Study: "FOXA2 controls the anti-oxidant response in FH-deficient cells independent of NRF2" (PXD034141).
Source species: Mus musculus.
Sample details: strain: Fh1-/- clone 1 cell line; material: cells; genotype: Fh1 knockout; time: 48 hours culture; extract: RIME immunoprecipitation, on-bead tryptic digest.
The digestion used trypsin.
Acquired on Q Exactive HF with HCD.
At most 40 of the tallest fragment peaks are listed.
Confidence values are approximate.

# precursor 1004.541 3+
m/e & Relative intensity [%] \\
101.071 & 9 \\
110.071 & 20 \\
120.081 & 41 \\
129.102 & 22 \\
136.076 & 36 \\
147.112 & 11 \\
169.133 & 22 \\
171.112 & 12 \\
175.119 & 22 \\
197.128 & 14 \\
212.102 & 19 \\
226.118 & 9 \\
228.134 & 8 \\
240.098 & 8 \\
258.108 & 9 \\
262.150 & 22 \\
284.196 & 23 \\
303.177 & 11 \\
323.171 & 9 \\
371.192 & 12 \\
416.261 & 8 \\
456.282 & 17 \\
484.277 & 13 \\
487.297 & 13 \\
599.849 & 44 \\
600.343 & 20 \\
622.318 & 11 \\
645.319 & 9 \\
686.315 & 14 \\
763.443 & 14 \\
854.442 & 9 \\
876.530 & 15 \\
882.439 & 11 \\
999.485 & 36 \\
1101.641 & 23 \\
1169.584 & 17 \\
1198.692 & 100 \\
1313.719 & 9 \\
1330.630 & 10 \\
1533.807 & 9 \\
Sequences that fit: {"GLLAEPGPSSLM(ox)PVLGYDPPQLYLAQLR": "fairly high"}
Formula: C138H219N33O40S | Calculated mass: 3010.5838 Da | Backbone bonds with an ion: 13 of 27 | Neutral mass: 3010.601 Da | Residues the ladder does not order: G1-L2, A4-E5, P6-M12, P13-L15, G16-Y17, P20-Q21, Y23-L24, Q26-L27
Fragment matches:
mz,ion
1198.69,y10
599.85,y10²⁺
136.08,imm(Y)
284.20,b3
1101.64,y9
175.12,y1
169.13,internal-PV-CO
1169.58,b12
456.28,a5
876.53,y7
763.44,y6
197.13,internal-PV
487.30,y4
484.28,b5
171.11,b2
645.32,internal-PVLGYD
226.12,internal-PQ
1533.81,y13
323.17,internal-PPQ
1313.72,y11
101.07,imm(Q)
416.26,y3